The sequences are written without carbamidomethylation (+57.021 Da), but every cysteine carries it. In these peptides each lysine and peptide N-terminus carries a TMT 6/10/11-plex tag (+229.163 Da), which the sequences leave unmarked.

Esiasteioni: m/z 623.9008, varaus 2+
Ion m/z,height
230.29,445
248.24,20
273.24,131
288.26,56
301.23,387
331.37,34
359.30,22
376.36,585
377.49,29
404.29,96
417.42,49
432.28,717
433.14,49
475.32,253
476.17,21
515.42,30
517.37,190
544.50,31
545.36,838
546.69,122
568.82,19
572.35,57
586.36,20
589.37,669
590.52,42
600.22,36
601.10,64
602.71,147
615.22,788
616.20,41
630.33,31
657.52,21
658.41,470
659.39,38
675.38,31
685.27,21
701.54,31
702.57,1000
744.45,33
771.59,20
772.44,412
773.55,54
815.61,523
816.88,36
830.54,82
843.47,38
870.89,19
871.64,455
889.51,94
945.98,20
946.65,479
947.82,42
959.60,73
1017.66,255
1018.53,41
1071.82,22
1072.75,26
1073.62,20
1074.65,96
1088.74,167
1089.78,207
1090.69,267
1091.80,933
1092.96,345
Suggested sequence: AMILNVK
Conf.: almost certain
Mods: only the fixed ones
Calculated monoisotopic mass: 1245.7885 Da
Share of listed intensity explained: 68%
Bond coverage: 6 of 6
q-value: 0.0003
Protein: Acetyl-CoA synthetase (PAPYR_6378, A0ABQ8UIG0)
Location: 28-34
Species: Paratrimastix pyriformis
Neutral mass: 1245.787 Da
Fragment matches: a1 at 273.24, b1 at 301.23, y1-NH3 at 359.30, y1 at 376.36, y1 isotope at 377.49, a2 at 404.29, b2 at 432.28, b2 isotope at 433.14, y2 at 475.32, y2 isotope at 476.17, a3 at 517.37, b3 at 545.36, y3-NH3 at 572.35, y3 at 589.37, y3 isotope at 590.52, p-H2O++ at 615.22, b4 at 658.41, b4 isotope at 659.39, y4 at 702.57, a5 at 744.45, b5 at 772.44, b5 isotope at 773.55, y5 at 815.61, b6 at 871.64, y6 at 946.65, y6 isotope at 947.82

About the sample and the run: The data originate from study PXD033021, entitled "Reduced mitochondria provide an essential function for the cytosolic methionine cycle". Sample species: Paratrimastix pyriformis. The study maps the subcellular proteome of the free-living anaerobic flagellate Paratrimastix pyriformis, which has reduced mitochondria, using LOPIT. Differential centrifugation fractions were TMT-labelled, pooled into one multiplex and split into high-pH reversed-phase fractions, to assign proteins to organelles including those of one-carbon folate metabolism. Experimental condition: material: cells; tmt channels: differential centrifugation subcellular fractions (LOPIT). Protease for the digest: trypsin. Mass spectrometer Orbitrap Fusion, fragmentation CID. Fragment m/z values are accurate only to about 0.5.